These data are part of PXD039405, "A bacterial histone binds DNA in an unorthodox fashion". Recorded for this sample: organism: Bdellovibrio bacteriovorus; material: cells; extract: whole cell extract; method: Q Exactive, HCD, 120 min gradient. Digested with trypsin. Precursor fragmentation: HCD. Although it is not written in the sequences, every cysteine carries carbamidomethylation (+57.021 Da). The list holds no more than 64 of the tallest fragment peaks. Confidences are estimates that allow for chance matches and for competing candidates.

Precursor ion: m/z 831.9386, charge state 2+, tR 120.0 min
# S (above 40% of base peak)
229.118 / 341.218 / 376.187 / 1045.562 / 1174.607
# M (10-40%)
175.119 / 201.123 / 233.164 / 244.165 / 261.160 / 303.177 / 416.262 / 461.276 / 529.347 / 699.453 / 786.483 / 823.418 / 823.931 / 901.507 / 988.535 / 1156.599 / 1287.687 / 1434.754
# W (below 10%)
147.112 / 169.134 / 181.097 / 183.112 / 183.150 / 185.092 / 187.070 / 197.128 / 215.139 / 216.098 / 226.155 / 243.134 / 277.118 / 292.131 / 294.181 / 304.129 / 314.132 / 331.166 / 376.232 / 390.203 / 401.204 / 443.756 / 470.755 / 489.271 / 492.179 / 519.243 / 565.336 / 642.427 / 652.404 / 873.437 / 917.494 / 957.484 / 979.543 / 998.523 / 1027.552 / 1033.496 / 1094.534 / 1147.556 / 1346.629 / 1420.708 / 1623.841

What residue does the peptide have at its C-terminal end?
The residue is arginine (R).

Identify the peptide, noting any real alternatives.
#1 VEFIEGSDSGILLQR, 0.99

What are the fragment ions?
1045.562 y10 | 1174.607 y11 | 229.118 b2 | 376.187 b3 | 786.483 y7 | 233.164 internal FI-CO | 201.123 a2 | 901.507 y8 | 1287.687 y12 | 529.347 y4 | 988.535 y9 | 261.160 internal FI | 699.453 y6 | 823.418 parent-NH3^2+ | 1434.754 y13 | 1156.599 y11-H2O | 175.119 y1 | 416.262 y3 | 461.276 a4 | 303.177 y2 | 390.203 internal EFI | 243.134 internal IE | 277.118 internal EF | 215.139 internal IE-CO | 1027.552 y10-H2O | 519.243 internal EFIE | 489.271 b4 | 187.070 internal EG | 642.427 y5

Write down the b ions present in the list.
b2, b3 and b4.

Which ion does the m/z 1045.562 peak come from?
The ion y10 accounts for m/z 1045.562: the last 10 residues (GSDSGILLQR), charge 1+.

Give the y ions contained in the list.
y1, y2, y3, y4, y5, y6, y7, y8, y9, y10, y11, y12 and y13.

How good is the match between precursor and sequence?
m/z calculated: 831.9385. Resulting error: +0.1 ppm.